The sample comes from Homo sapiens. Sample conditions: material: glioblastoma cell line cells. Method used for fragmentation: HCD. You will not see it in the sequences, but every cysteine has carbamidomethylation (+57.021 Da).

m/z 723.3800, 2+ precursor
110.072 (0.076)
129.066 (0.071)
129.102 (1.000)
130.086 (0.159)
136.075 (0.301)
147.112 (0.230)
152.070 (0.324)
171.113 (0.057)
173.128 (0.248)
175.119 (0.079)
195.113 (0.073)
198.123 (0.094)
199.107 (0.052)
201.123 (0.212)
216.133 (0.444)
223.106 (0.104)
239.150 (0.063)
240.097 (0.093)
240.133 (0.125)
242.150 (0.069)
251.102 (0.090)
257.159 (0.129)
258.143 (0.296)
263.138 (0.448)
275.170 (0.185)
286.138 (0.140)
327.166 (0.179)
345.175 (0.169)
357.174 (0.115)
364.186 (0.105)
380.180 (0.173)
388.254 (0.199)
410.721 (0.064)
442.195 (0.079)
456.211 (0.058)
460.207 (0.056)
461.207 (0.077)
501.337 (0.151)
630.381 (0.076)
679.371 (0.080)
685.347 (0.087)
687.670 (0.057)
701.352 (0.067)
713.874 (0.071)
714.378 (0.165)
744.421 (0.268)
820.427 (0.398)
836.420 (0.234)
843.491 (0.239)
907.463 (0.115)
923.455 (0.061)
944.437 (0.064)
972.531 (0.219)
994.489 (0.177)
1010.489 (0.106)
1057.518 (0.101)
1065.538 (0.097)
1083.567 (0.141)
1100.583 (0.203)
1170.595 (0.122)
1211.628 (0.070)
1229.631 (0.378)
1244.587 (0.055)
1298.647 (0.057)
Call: SKEQEVNELLQK at M+1
Assignment confidence: 0.90
Calculated monoisotopic mass: 1443.7569 Da
Intensity explained: 56%
Bonds covered: 11 of 11
Protein: Ankycorbin (RAI14, Q9P0K7)
Location: 844-855
Species: Homo sapiens
Fragment matches:
m/z 147.112: y1
m/z 275.170: y2
m/z 388.254: y3
m/z 501.337: y4
m/z 630.381: y5
m/z 744.421: y6
m/z 843.491: y7
m/z 972.531: y8
m/z 1100.583: y9
m/z 1229.631: y10
m/z 679.371: y11++
m/z 216.133: b2
m/z 345.175: b3
m/z 944.437: b8
m/z 1057.518: b9
m/z 1170.595: b10
m/z 1298.647: b11
m/z 129.102: y1-H2O
m/z 130.086: y1-NH3
m/z 257.159: y2-H2O
m/z 258.143: y2-NH3
m/z 1083.567: y9-NH3
m/z 1211.628: y10-H2O
m/z 198.123: b2-H2O
m/z 199.107: b2-NH3
m/z 327.166: b3-H2O
m/z 456.211: b4-NH3
m/z 713.874: parent-H2O++
m/z 242.150: int. LQ
m/z 357.174: int. QEV
m/z 714.378: parent-H2O++ isotope